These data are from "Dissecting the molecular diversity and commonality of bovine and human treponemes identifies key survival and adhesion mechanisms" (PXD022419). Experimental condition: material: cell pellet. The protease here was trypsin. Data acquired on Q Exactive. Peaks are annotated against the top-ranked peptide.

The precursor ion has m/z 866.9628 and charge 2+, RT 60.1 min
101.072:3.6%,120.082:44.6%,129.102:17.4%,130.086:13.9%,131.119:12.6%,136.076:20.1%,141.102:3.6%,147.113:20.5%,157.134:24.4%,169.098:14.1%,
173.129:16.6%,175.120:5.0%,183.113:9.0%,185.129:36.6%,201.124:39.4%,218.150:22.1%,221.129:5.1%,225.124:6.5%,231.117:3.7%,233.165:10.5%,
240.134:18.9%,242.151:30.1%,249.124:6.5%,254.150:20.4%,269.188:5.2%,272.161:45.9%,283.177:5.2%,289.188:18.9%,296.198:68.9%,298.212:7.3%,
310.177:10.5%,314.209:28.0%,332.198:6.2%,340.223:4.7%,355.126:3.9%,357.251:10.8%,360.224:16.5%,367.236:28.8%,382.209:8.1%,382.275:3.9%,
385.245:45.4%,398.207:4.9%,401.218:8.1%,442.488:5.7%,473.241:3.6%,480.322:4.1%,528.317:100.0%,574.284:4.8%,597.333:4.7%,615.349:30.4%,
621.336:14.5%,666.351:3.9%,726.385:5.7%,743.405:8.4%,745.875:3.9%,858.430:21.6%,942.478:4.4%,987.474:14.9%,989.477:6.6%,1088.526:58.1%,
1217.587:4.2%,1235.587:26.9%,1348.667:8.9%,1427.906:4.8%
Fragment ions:
m/z 101.072: imm(Q)
m/z 120.082: imm(F)
m/z 129.102: y1-18
m/z 130.086: y1-17
m/z 141.102: int. PA-28
m/z 147.113: y1
m/z 157.134: int. IA-28
m/z 169.098: int. PA
m/z 173.129: a2
m/z 183.113: b2-18
m/z 185.129: int. IA
m/z 201.124: b2
m/z 218.150: y2
m/z 221.129: int. FT-28
m/z 240.134: int. PAA
m/z 249.124: int. FT
m/z 272.161: y3-17
m/z 289.188: y3
m/z 296.198: b3-18
m/z 298.212: int. IAL
m/z 314.209: b3
m/z 332.198: int. ALF
m/z 357.251: a4
m/z 360.224: y4
m/z 367.236: b4-18
m/z 382.209: int. PAAAA
m/z 385.245: b4
m/z 480.322: b5-18
m/z 528.317: y6
m/z 597.333: y7-18
m/z 615.349: y7
m/z 726.385: y8-17
m/z 743.405: y8
m/z 858.430: y9
m/z 987.474: y10
m/z 1088.526: y11
m/z 1217.587: y12-18
m/z 1235.587: y12
m/z 1348.667: y13
Call: LSIALFTEDQSPAAAAK, very high
Monoisotopic mass: 1731.9043 Da; Mass error: +3.9 ppm; Intensity explained: 81%; Bond coverage: 14 of 16; Neutral mass: 1731.911 Da